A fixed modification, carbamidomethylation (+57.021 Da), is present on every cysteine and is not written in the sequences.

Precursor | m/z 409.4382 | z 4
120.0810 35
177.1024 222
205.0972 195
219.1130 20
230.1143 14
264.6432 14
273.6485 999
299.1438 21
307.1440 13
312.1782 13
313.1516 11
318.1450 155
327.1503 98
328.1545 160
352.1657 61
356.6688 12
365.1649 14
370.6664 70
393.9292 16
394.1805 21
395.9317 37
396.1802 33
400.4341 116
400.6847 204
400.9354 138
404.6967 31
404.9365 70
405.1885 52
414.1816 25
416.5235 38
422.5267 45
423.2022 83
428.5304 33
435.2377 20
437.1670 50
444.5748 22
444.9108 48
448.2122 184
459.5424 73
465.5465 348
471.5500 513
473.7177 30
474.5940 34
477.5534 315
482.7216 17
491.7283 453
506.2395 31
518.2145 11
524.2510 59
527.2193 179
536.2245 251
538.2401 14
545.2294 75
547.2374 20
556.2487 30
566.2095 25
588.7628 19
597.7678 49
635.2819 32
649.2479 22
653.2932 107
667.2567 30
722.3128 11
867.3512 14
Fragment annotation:
imm F: 120.0810
a2: 177.1024
b2: 205.0972
int FA: 219.1130
y4(2+): 273.6485
y7(3+): 299.1438
y2: 312.1782
y8(3+): 328.1545
b3: 352.1657
y6-NH3(2+): 396.1802
y6(2+): 404.6967
precursor-H2O(4+): 404.9365
precursor-H2O(4+) isotope: 405.1885
b4: 423.2022
y11(3+): 428.5304
int SSFD: 437.1670
y7(2+): 448.2122
y12(3+): 477.5534
y8-H2O(2+): 482.7216
y8(2+): 491.7283
b5-H2O: 506.2395
b5: 524.2510
y9(2+): 556.2487
y10-H2O(2+): 597.7678
b6-H2O: 635.2819
b6: 653.2932
b7-H2O: 722.3128
Peptide matches:
#1 GFFATESSFDPHHR, 99%
Chemical formula: C74H99N21O22
Mass error: -2.2 ppm
Intensity explained: 55%
Protein's organism: Mus musculus

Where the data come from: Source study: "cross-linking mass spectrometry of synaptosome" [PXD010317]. In terms of species, the sample is from Mus musculus. Enzymatic digestion was performed using trypsin. Data were collected with CID fragmentation on LTQ Orbitrap Elite.